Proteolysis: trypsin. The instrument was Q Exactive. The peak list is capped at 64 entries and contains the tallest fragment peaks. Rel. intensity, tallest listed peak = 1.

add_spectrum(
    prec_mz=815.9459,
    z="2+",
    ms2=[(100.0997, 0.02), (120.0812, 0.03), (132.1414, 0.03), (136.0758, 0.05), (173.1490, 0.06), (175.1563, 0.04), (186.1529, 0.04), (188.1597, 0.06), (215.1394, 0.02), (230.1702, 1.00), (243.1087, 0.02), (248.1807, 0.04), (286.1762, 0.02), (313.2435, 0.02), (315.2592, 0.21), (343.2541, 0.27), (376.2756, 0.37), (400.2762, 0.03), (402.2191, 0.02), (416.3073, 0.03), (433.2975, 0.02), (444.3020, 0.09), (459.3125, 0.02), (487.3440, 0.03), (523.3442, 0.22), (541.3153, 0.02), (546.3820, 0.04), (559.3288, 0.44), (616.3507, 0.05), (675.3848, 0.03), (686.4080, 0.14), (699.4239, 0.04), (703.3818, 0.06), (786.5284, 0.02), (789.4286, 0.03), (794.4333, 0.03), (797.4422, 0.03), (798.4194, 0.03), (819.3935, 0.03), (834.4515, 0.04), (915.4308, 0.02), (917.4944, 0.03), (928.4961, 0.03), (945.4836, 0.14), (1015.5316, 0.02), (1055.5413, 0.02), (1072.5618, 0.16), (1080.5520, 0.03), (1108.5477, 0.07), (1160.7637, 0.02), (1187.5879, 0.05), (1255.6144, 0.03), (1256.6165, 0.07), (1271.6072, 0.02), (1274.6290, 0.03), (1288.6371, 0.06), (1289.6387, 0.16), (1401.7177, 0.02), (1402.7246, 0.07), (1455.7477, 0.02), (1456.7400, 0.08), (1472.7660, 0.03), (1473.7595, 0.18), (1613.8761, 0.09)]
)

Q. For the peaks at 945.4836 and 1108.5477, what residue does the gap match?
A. For a gap of 163.0641, the match is tyrosine (Y), with residue mass 163.0633.

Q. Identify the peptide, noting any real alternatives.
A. [+229.1629]-LTDGSNQYFK[+229.1629] - 99%

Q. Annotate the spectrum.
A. whole tag = 230.1702 | b(3) = 559.3288 | y(1) = 376.2756 | b(1) = 343.2541 | y(2) = 523.3442 | a(1) = 315.2592 | y(7) = 1072.5618 | y(3) = 686.4080 | b(7) = 945.4836 | b(2) = 444.3020 | b(8) = 1108.5477 | y(9) = 1288.6371 | b(5) = 703.3818 | b(4) = 616.3507 | imm(Y) = 136.0758 | y(8) = 1187.5879 | a(5) = 675.3848 | a(8) = 1080.5520 | a(7) = 917.4944 | imm(F) = 120.0812 | y(4)-NH3 = 797.4422 | a(2) = 416.3073 | b(9) = 1255.6144 | y(7)-NH3 = 1055.5413 | b(3)-H2O = 541.3153 | y(9)-NH3 = 1271.6072 | y(6) = 1015.5316 | int(NQ) = 243.1087

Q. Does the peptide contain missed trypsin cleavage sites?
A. No, none.